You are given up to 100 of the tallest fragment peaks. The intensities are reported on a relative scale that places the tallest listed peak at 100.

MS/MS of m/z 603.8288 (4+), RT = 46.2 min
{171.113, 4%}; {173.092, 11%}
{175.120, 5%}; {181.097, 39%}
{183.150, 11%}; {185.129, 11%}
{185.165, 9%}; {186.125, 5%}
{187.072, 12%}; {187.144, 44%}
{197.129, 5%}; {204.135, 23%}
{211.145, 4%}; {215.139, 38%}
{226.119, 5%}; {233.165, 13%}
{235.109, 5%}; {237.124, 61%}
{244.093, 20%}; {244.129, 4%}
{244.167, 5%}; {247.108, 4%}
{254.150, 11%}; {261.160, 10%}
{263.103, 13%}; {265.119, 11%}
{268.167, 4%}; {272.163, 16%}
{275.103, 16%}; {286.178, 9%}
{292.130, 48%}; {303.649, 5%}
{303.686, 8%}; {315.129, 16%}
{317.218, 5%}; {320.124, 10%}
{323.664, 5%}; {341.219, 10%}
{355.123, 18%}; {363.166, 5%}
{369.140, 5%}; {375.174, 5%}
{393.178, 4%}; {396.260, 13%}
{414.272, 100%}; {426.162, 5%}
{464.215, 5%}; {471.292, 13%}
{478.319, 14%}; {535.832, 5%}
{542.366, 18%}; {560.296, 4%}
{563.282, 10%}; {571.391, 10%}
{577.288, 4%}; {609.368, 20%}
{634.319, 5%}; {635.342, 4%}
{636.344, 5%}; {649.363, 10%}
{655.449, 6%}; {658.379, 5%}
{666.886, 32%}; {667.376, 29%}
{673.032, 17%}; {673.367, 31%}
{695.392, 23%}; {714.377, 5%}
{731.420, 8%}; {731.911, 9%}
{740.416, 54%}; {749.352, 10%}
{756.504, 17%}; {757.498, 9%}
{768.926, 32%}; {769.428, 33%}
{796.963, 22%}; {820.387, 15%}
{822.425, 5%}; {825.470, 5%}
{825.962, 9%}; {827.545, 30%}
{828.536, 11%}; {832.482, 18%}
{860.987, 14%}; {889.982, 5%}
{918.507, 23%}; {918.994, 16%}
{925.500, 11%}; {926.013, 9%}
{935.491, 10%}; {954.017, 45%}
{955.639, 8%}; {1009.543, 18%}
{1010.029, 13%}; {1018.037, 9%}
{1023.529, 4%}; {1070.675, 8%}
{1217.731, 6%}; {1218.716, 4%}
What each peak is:
| m/z | ion |
|---|---|
| 414.272 | y4 |
| 237.124 | internal TY-CO |
| 740.416 | y13²⁺ |
| 292.130 | internal YQ |
| 954.017 | y17²⁺ |
| 187.144 | a2 |
| 215.139 | b2 |
| 666.886 | y12²⁺ |
| 827.545 | y8 |
| 918.507 | y16²⁺ |
| 204.135 | y2 |
| 796.963 | y14²⁺ |
| 244.093 | internal AD[Carbamidomethyl] |
| 609.368 | y11²⁺ |
| 542.366 | y5 |
| 832.482 | y15²⁺ |
| 1009.543 | y18-NH3²⁺ |
| 756.504 | y7 |
| 315.129 | internal AD[Carbamidomethyl]A |
| 820.387 | b7 |
| 478.319 | y9²⁺ |
| 396.260 | y4-H2O |
| 263.103 | internal FD |
| 233.165 | internal LF-CO |
| 183.150 | internal PL-CO |
| 185.129 | internal AL |
| 265.119 | internal TY |
| 173.092 | internal AT |
| 749.352 | b6 |
| 261.160 | internal LF |
| 731.911 | y13-NH3²⁺ |
| 1018.037 | y18²⁺ |
| 286.178 | internal ATL |
| 955.639 | y9 |
| 731.420 | y13-H2O²⁺ |
| 1070.675 | y10 |
| 1217.731 | y11 |
| 655.449 | y6 |
| 235.109 | internal FD-CO |
| 636.344 | y17³⁺ |
| 186.125 | y2-H2O |
| 464.215 | internal TYQA |
| 363.166 | internal YQA |
| 535.832 | y10²⁺ |
| 317.218 | y3 |
| 197.129 | b2-H2O |
| 658.379 | y12-NH3²⁺ |
| 171.113 | internal LG |
| 247.108 | internal TY-H2O |
| 577.288 | b5 |
| 268.167 | internal PLG |
| 244.129 | internal DK |
| 211.145 | internal PL |
| 393.178 | internal TYQ |
Candidate peptides: {"ITYQAD[Carbamidomethyl]ALFDFDKATLKPLGK": "40%", "[Carbamidomethyl]-ITYQADALFDFDKATLKPLGK": "35%"}
The doubt is over which residue is modified.
Precursor neutral mass: 2411.286 Da

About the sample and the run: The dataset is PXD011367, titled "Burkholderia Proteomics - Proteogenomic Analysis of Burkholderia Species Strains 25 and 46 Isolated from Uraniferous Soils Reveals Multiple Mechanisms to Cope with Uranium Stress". Organism(s): Burkholderia sp. H5.7(2011). Sample details: strain: SRS-46; genome: SAMN08567954; material: cells; treatment: untreated (no uranium); dose: 0 µM uranium; time: 1 day; medium: 4 M medium with 0.04% yeast extract. The proteins underwent trypsin digestion. Recorded on Q Exactive.